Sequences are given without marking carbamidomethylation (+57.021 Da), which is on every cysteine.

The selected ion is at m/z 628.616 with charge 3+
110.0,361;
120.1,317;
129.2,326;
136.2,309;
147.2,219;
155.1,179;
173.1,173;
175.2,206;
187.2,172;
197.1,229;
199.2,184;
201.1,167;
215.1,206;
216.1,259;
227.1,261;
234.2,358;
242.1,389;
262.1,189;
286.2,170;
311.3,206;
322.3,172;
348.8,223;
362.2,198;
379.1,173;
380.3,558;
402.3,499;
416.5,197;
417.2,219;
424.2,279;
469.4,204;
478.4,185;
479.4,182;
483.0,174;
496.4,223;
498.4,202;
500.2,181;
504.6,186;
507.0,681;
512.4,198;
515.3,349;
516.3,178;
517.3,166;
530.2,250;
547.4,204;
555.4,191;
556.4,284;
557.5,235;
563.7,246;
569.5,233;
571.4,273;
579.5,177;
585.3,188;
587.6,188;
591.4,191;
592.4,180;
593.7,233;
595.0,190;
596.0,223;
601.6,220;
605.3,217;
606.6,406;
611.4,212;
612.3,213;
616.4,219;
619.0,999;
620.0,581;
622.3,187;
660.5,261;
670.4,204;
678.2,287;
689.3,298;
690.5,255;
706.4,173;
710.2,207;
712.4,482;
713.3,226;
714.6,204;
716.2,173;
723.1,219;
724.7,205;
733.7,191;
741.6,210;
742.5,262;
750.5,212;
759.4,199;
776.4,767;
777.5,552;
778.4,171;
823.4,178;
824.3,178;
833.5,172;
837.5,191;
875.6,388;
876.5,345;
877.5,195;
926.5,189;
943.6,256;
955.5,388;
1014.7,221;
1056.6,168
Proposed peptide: LQCLPESTDQTDFDSK (very strong)
Mods: only the fixed ones
Matched intensity: 18%
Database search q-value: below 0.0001
Protein's organism: Toxoplasma gondii
Order taken from the database: L1-Q2, E6-T8, D9-Q10, F13-D14
Fragment assignments:
| m/z | ion |
|---|---|
| 120.1 | imm(F) |
| 129.2 | y1-18 |
| 147.2 | y1 |
| 234.2 | y2 |
| 242.1 | b2 |
| 402.3 | b3 |
| 478.4 | y8^2 |
| 496.4 | y4 |
| 515.3 | b4 |
| 611.4 | y5 |
| 612.3 | b5 |
| 712.4 | y6 |
| 713.3 | y6 13C |
| 823.4 | y7-17 |
| 955.5 | y8 |

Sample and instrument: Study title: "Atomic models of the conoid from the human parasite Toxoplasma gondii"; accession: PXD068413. The sample comes from Toxoplasma gondii. Peptides were produced with trypsin as the protease. Acquisition was done on Orbitrap Eclipse. MS2 resolution: low (0.5 m/z tolerance).